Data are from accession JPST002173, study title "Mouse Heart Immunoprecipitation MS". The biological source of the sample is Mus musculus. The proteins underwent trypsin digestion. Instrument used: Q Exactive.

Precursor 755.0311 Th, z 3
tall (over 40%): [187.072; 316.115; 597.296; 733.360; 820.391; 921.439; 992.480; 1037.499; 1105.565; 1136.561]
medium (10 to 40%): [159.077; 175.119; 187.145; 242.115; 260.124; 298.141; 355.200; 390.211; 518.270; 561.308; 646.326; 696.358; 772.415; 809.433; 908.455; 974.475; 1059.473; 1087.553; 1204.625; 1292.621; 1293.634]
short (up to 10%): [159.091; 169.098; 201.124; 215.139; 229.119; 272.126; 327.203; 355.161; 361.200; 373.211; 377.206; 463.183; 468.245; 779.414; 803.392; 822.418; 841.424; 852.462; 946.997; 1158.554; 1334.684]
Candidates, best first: {"DAEFPAEGLEVLATSSQQSQR": "very strong"}
Elemental formula: C95H151N27O37 | Calculated mass: 2262.0764 Da | Mass error: -2.2 ppm | Matched intensity: 66% | Bond coverage: 13 of 20 | Taxon: Mus musculus | Measured neutral mass: 2262.071 Da | Residues the ladder does not order: D1-A2, P5-E10, S19-Q20
Peaks accounted for: y1 = 175.119; y3 = 390.211; y4 = 518.270; y5 = 646.326; y6 = 733.360; y7 = 820.391; y8 = 921.439; y9 = 992.480; y10 = 1105.565; y11 = 1204.625; b2 = 187.072; b3 = 316.115; b4 = 463.183; b10 = 1059.473; y10-H2O = 1087.553; a2 = 159.077; int(PA) = 169.098; int(EV-CO) = 201.124; int(EV) = 229.119; int(ATS-H2O) = 242.115; int(ATS) = 260.124; int(PAE) = 298.141; int(PAEG) = 355.161; int(LATS) = 373.211; int(PAEGL) = 468.245; int(PAEGLE) = 597.296